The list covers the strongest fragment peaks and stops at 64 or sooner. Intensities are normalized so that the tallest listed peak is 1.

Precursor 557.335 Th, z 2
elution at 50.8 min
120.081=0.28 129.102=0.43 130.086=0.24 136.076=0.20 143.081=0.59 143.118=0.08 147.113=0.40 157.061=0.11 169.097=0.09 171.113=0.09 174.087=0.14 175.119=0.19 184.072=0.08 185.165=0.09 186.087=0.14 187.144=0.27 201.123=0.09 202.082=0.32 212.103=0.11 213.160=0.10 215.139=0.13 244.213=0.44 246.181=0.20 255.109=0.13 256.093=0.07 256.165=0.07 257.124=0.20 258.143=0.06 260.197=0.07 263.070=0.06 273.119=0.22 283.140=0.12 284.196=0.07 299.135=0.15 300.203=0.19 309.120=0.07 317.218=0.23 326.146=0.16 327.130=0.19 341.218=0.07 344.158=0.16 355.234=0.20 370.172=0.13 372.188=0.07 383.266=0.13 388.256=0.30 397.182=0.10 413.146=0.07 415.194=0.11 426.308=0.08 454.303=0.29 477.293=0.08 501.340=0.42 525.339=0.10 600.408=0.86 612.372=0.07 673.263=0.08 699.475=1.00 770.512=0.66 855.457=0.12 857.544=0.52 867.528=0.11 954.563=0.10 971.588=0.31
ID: AANSAVVLAAVK
Certainty: 99%
Modifications: none | Formula: C49H88N14O15 | Bond coverage: 10 of 11 | Source protein: AP complex subunit beta (EHI_023600, A0A8U0WPZ3) | Location: 250-261 | Protein's organism: Entamoeba histolytica | Order taken from the database: none
Peak labels: 147.11 -> y1, 246.18 -> y2, 317.22 -> y3, 388.26 -> y4, 501.34 -> y5, 600.41 -> y6, 699.48 -> y7, 770.51 -> y8, 857.54 -> y9, 971.59 -> y10, 143.08 -> b2, 257.12 -> b3, 344.16 -> b4, 415.19 -> b5, 129.10 -> y1-H2O, 130.09 -> y1-NH3, 954.56 -> y10-NH3, 477.29 -> y10-H2O^2, 326.15 -> b4-H2O, 327.13 -> b4-NH3, 397.18 -> b5-H2O, 143.12 -> AV-CO internal, 171.11 -> AV internal, 174.09 -> NS-CO internal, 184.07 -> NS-H2O internal, 185.17 -> VL-CO internal, 186.09 -> AN internal, 202.08 -> NS internal, 213.16 -> VL internal, 255.11 -> ANS-H2O internal, 256.17 -> LAA internal, 258.14 -> SAV internal, 273.12 -> ANS internal, 284.20 -> VLA internal, 355.23 -> VLAA internal, 372.19 -> NSAV internal, 383.27 -> AVVL internal

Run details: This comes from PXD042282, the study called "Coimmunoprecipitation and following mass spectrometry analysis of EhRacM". Sample organism: Entamoeba histolytica HM-1:IMSS. Sample conditions: strain: HM-1:IMSS; material: trophozoites; genotype: HA-EhRacM overexpression; treatment: DSP crosslinking; medium: BIS medium; extract: anti-HA co-immunoprecipitation eluate. The enzyme used for digestion was trypsin. MS instrument: Orbitrap Fusion Lumos.